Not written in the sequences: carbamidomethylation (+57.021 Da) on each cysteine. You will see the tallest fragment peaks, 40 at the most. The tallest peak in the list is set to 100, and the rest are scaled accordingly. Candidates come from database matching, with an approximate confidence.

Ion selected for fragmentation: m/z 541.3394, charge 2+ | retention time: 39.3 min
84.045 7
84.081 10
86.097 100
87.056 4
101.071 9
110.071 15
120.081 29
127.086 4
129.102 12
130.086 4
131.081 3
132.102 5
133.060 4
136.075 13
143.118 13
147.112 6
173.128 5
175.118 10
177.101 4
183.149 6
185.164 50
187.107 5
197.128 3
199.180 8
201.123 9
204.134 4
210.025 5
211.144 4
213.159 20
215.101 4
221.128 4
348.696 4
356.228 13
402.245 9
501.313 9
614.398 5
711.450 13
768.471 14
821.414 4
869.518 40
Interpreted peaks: 175.118 (y1 +R), 402.245 (y3 +IN), 501.313 (y4 +V), 614.398 (y5 +L), 711.450 (y6 +P), 356.228 (y6 2+), 768.471 (y7 +G), 869.518 (y8 +T), 213.159 (b2 +LV), 185.164 (a2), 173.128 (internal VT-CO), 183.149 (internal PL-CO), 201.123 (internal VT), 211.144 (internal PL), 86.097 (imm(L/I)), 87.056 (imm(N))
Proposed sequence: LVTGPLVINR
Chance of being right: 99%
Modifications: none
Molecular formula: C49H88N14O13
Calculated mass: 1080.6655 Da
Precursor error: -1.2 ppm
Share of listed intensity explained: 63%
Specificity: one end was not made by the enzyme
Order not fixed by the main ion series: L1-V2, I8-N9

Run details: Protease for the digest: trypsin. Fragmentation = HCD.